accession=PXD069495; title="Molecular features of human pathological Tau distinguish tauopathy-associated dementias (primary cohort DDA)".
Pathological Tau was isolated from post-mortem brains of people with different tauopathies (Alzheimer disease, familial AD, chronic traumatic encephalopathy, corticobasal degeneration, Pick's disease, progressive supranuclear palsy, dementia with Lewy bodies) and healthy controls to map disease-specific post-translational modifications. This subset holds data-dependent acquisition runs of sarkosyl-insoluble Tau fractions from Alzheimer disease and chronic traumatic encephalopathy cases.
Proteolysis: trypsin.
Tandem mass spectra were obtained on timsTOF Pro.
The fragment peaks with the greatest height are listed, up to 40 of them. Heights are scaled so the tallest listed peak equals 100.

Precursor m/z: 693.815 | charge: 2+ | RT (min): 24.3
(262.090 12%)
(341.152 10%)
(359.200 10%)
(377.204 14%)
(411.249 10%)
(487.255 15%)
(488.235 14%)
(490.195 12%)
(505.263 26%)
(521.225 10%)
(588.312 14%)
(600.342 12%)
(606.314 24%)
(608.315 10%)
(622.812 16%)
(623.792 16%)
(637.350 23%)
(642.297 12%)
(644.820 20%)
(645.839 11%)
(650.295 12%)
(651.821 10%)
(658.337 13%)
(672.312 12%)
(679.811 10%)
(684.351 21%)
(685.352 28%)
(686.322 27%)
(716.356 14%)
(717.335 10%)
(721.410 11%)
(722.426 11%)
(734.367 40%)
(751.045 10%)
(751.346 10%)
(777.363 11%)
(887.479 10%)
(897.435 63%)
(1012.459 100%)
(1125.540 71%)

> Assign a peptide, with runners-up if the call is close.
1) SC(+71.04)LDYQTQETK (confidence 99%)

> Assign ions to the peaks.
262.090	b2
377.204	y3
487.255	y4-H2O
488.235	y4-NH3
490.195	b4
505.263	y4
606.314	y5
650.295	y10++
716.356	y6-H2O
717.335	y6-NH3
734.367	y6
897.435	y7
1012.459	y8
1125.540	y9